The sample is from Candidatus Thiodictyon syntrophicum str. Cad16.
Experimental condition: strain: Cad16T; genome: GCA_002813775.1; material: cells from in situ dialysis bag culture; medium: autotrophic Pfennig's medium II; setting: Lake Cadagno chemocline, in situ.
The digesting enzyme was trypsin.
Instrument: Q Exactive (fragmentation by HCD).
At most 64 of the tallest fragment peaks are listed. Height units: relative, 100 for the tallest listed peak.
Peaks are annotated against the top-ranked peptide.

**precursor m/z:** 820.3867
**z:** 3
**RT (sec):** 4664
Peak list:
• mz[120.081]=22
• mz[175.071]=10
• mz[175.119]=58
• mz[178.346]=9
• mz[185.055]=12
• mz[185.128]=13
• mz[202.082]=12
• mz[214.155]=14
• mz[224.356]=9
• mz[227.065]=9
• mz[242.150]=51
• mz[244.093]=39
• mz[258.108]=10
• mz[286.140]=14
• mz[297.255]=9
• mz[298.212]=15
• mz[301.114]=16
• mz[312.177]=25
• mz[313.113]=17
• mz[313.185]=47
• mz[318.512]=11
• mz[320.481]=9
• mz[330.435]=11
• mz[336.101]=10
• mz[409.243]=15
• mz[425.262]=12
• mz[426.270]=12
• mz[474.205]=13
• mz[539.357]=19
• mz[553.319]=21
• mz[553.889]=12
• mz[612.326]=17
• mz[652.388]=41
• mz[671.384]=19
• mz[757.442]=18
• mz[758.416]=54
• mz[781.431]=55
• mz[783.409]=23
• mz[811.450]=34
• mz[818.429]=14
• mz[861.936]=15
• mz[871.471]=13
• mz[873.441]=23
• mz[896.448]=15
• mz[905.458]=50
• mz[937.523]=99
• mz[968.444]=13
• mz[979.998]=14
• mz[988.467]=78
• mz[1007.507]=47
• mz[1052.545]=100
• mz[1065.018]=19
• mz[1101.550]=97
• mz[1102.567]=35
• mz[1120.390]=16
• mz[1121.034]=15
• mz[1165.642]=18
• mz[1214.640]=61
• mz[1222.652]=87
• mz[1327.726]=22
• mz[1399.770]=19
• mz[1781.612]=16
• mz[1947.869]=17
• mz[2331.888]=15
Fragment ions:
| m/z | ion |
|---|---|
| 175.119 | y1 +R |
| 312.177 | y2 +H |
| 425.262 | y3 +L |
| 553.319 | y4 +Q |
| 652.388 | y5 +V |
| 781.431 | y6 +E |
| 937.523 | y8 +GV |
| 1052.545 | y9 +D |
| 1165.642 | y10 +L |
| 1222.652 | y11 +G |
| 818.429 | y16 2+ |
| 861.936 | y17 2+ +S |
| 905.458 | y18 2+ +S |
| 1007.507 | y20 2+ +GF |
| 1065.018 | y21 2+ +D |
| 896.448 | y18-H2O 2+ |
| 185.055 | b2-H2O |
| 313.113 | b3-H2O |
| 175.071 | a2 |
| 214.155 | int QL-CO |
| 242.150 | int QL |
| 244.093 | int QD |
| 286.140 | int GDL |
| 301.114 | int QDG |
| 120.081 | immonium F |
Call: DSQDGFSSAGGDLGLDGVEVQLHR - high, 99%
Modifications: none
Calculated monoisotopic mass: 2458.1361 Da
Error: +0.9 ppm
Intensity explained: 50%
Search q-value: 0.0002
Taxon: Candidatus Thiodictyon
Order not fixed by the main ion series: D1-Q3, G5-F6, A9-L13, G17-V18